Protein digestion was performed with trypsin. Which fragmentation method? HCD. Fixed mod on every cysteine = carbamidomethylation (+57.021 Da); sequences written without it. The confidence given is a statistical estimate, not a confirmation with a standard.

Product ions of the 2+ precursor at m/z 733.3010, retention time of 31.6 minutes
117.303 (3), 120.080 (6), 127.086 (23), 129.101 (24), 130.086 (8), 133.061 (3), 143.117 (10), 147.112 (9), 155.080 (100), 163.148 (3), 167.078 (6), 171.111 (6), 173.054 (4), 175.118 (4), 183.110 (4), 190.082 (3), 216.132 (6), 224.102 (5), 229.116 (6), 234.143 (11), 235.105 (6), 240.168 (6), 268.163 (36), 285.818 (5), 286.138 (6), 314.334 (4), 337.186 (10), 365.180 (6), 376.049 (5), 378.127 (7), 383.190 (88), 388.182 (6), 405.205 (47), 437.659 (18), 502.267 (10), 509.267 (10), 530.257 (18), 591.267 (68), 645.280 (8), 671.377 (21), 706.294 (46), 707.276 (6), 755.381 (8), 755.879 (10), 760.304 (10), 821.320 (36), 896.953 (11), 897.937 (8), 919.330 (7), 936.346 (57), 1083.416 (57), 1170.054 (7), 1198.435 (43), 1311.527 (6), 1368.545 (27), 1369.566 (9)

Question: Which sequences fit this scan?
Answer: PGLDFDDDGEGNSK - high

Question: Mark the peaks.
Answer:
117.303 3 n/a
120.080 6 imm F
127.086 23 a2
129.101 24 y1-H2O
130.086 8 y1-NH3
133.061 3 n/a
143.117 10 int. GL-CO
147.112 9 y1
155.080 100 b2
163.148 3 n/a
167.078 6 n/a
171.111 6 int. GL
173.054 4 int. DG
175.118 4 n/a
183.110 4 n/a
190.082 3 n/a
216.132 6 y2-H2O
224.102 5 n/a
229.116 6 int. LD
234.143 11 y2
235.105 6 n/a
240.168 6 a3
268.163 36 b3
285.818 5 n/a
286.138 6 int. GLD
314.334 4 n/a
337.186 10 n/a
365.180 6 b4-H2O
376.049 5 n/a
378.127 7 int. DFD
383.190 88 b4
388.182 6 y4-NH3
405.205 47 y4
437.659 18 n/a
502.267 10 n/a
509.267 10 n/a
530.257 18 b5
591.267 68 y6
645.280 8 b6
671.377 21 n/a
706.294 46 y7
707.276 6 n/a
755.381 8 n/a
755.879 10 n/a
760.304 10 b7
821.320 36 y8
896.953 11 n/a
897.937 8 n/a
919.330 7 n/a
936.346 57 y9
1083.416 57 y10
1170.054 7 n/a
1198.435 43 y11
1311.527 6 y12
1368.545 27 y13
1369.566 9 n/a

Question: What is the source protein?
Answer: Aryl hydrocarbon receptor nuclear translocator (ARNT, P27540), residues 45 to 58.

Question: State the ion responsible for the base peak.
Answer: Ion: b2. m/z: 155.080. Corresponds to the first 2 residues (PG), charge 1+.

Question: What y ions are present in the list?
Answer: y1, y2, y4, y6, y7, y8, y9, y10, y11, y12 and y13.

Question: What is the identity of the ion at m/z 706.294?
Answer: m/z 706.294: y7, the last 7 residues (DGEGNSK), charge 1+.